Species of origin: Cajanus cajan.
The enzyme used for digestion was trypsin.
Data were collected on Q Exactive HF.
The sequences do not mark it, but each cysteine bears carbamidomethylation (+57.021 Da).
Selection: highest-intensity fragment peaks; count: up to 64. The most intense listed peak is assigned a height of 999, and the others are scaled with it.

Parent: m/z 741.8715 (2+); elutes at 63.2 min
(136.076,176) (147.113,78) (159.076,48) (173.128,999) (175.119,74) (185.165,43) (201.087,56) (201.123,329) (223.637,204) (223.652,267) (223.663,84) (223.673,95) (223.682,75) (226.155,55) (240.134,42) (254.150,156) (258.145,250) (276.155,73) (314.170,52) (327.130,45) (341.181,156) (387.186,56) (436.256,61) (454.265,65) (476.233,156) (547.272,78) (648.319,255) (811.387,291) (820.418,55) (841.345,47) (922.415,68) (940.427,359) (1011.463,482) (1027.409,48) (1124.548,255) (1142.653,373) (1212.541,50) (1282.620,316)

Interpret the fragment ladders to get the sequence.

The precursor at m/z 741.8715, charge 2+, has a neutral mass of 1481.728 Da.

The y ions, taken from the C-terminus, build up from water plus a proton (19.018):
y1 147.113: +128.095 = K
y2 276.155: +129.042 = E
y4 476.233: +200.078 = a mass that would fit A + E
y5 547.272: +71.039 = A
y6 648.319: +101.047 = T
y7 811.387: +163.068 = Y
y8 940.427: +129.040 = E
y9 1011.463: +71.036 = A
y10 1124.548: +113.085 = L/I
y12 1282.620: +158.072 = a mass that would fit A + S, or G + T
How far from the last y ion to MH+? 200.12 = a mass that would fit L/I + S, or T + V

Starting from a proton (1.007), the b series reads from the N-terminus:
b2 201.123: +200.116 = a mass that would fit L/I + S, or T + V
b3 258.145: +57.022 = G

The complement of y 1124.548 lies 101.05 from b 258.145: T

Putting the steps together: (200.116 Da)GTLAEYTA(200.078 Da)EK. This is not a full sequence. Each L may be isoleucine.

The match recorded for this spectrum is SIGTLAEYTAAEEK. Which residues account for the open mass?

- SI: calculated 200.116, observed 200.116
- AE: calculated 200.080, observed 200.078
The peptide's calculated mass is 1481.725 Da.

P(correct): 99%
Interpreted peaks:
136.076 → Imm-Y
147.113 → y1
159.076 → int GT
173.128 → a2
201.087 → int AE
201.123 → b2
240.134 → b3-H2O
258.145 → b3
276.155 → y2
314.170 → int LAE
341.181 → b4-H2O
387.186 → y3-H2O
454.265 → b5-H2O
476.233 → y4
547.272 → y5
648.319 → y6
811.387 → y7
922.415 → y8-H2O
940.427 → y8
1011.463 → y9
1124.548 → y10
1282.620 → y12